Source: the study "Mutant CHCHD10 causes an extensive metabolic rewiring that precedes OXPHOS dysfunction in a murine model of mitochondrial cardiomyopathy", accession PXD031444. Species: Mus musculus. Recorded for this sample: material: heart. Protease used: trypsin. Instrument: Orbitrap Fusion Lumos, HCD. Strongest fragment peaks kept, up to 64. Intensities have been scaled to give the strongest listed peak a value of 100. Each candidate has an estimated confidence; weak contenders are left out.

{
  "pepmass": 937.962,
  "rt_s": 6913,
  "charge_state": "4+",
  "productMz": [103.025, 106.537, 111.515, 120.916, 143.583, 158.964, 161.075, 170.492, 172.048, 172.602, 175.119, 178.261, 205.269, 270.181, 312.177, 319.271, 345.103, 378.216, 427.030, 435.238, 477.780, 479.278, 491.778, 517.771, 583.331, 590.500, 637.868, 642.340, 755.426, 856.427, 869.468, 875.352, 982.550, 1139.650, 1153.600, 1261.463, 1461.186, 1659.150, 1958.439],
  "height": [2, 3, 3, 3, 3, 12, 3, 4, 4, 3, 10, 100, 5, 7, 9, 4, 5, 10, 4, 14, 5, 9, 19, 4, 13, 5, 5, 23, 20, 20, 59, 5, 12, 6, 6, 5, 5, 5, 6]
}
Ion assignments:
m/z 175.119: y1
m/z 312.177: y2
m/z 583.331: y5
m/z 856.427: y8
m/z 479.278: b2
m/z 642.340: b3
m/z 755.426: b4
m/z 869.468: b5
m/z 982.550: b6
m/z 1153.600: y11-64
m/z 270.181: internal IVG
m/z 345.103: internal DND
Best candidate: [TMTpro]-SSYLNIVGLVGSIDNDFC[Carbamidomethyl]GTDM[Oxidation]TIGTDSALHR
ID confidence: 0.90
Mods: a TMTpro tag on the N-terminus, carbamidomethylation on C18 and oxidation on M22
Formula: C153[13C]7H255N41[15N]2O56S2
Theoretical neutral mass: 3747.8045 Da
Backbone bonds with an ion: 9 of 31
Protein match: ATP-dependent 6-phosphofructokinase, muscle type (Pfkm, P47857)
Residues: 153-184
Observed mass: 3747.819 Da
Order not shown by the fragments: S1-S2, V7-I24, G25-D27, S28-L30